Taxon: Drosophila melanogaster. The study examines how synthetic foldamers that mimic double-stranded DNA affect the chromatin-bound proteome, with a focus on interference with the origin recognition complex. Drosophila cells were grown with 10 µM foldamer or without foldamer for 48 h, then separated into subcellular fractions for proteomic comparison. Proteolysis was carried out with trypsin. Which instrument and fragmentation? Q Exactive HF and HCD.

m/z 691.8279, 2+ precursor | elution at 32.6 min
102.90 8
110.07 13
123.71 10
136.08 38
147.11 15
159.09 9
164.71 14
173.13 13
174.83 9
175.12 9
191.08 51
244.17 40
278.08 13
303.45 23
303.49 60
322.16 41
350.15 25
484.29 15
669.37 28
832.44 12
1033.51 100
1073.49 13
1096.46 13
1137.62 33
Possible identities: {"YWSNYGQSHLK": 0.99}
Mods: none
Molecular formula: C64H87N17O18
Precursor error: -0.2 ppm
Matched intensity: 49%
Backbone bonds with an ion: 5 of 10
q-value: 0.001
Taxon: Drosophila melanogaster
Measured neutral mass: 1381.641 Da
Order not shown by the fragments: Y1-W2, S3-N4, G6-Q7, S8-L10
Fragment assignments: 110.07 (Imm-H), 136.08 (Imm-Y), 147.11 (y1), 159.09 (Imm-W), 322.16 (a2), 350.15 (b2), 484.29 (y4), 669.37 (y6), 832.44 (y7), 1033.51 (y9)